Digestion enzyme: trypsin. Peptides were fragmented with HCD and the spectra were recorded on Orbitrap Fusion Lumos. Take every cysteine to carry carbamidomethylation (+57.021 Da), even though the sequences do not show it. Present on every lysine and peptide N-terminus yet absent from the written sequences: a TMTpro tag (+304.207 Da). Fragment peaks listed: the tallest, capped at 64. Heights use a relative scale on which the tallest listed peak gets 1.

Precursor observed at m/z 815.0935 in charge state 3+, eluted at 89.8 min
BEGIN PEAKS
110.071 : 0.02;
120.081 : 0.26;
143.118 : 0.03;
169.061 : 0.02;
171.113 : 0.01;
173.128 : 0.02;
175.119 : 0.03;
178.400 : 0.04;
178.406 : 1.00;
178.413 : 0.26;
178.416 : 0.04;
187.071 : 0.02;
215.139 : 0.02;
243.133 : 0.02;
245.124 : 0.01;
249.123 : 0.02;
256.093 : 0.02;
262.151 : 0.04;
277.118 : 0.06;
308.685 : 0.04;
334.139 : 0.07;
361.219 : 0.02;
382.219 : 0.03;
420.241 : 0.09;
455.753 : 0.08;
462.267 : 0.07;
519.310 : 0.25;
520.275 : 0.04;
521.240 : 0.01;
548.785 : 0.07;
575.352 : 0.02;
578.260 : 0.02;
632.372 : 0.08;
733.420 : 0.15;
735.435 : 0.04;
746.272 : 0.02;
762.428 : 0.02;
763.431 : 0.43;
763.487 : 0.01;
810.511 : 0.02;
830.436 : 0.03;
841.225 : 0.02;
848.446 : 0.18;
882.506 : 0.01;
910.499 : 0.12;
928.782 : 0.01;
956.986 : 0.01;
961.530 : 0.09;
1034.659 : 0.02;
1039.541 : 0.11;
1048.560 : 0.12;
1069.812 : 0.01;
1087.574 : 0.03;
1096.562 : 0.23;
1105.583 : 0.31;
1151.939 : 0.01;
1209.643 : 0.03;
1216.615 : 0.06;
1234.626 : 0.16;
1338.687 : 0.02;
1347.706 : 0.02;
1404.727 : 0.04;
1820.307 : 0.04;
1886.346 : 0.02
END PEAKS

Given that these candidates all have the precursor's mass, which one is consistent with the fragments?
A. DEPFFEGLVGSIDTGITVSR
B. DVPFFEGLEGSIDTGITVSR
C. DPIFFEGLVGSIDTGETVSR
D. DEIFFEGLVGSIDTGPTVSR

The answer is DVPFFEGLEGSIDTGITVSR, option B. The number of matched b and y ions is 13 for A, 22 for B, 5 for C and 5 for D.

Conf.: 0.99
Matched peaks: 120.081 (Imm-F) | 143.118 (int. GL-CO) | 169.061 (int. EG-H2O) | 171.113 (int. GL) | 175.119 (y1) | 187.071 (int. EG) | 215.139 (int. IT) | 243.133 (int. LE) | 245.124 (y2-NH3) | 249.123 (int. FE-CO) | 262.151 (y2) | 277.118 (int. FE) | 334.139 (int. FEG) | 361.219 (y3) | 420.241 (b1) | 462.267 (y4) | 519.310 (b2) | 521.240 (int. PFFE) | 575.352 (y5) | 578.260 (int. PFFEG) | 632.372 (y6) | 733.420 (y7) | 735.435 (a4) | 763.431 (b4) | 830.436 (y8-H2O) | 848.446 (y8) | 882.506 (a5) | 910.499 (b5) | 961.530 (y9) | 1039.541 (b6) | 1048.560 (y10) | 1087.574 (y11-H2O) | 1096.562 (b7) | 1105.583 (y11) | 1209.643 (b8) | 1216.615 (y12-H2O) | 1234.626 (y12) | 1338.687 (b9) | 1347.706 (y13) | 1404.727 (y14)